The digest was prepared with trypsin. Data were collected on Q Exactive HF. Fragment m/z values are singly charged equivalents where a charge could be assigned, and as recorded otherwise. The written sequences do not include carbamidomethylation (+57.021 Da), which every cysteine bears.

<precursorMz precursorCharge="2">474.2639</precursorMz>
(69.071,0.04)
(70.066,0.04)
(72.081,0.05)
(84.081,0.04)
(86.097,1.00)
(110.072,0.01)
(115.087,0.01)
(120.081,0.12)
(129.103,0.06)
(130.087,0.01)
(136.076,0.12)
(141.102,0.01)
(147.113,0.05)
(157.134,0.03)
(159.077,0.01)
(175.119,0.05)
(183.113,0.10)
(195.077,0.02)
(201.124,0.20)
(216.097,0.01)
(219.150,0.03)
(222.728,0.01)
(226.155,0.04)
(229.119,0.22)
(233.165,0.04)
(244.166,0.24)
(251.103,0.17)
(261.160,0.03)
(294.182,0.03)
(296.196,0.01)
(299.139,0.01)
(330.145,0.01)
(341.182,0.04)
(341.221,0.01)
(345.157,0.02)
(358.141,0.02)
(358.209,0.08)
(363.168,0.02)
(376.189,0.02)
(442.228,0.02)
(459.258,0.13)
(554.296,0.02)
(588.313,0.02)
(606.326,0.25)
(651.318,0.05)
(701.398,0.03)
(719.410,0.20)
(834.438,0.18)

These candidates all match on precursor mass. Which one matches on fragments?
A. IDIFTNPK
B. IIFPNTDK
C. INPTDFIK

A

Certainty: 0.99
Labelled peaks:
- 147.113: y1
- 244.166: y2
- 358.209: y3
- 459.258: y4
- 606.326: y5
- 719.410: y6
- 834.438: y7
- 229.119: b2
- 129.103: y1-18
- 130.087: y1-17
- 226.155: y2-18
- 341.182: y3-17
- 442.228: y4-17
- 588.313: y5-18
- 701.398: y6-18
- 201.124: a2
- 216.097: int TN
- 233.165: int IF-28
- 261.160: int IF
- 345.157: int FTN-18
- 363.168: int FTN
- 376.189: int DIF
- 70.066: imm P
- 84.081: imm K-17
- 86.097: imm L/I
- 120.081: imm F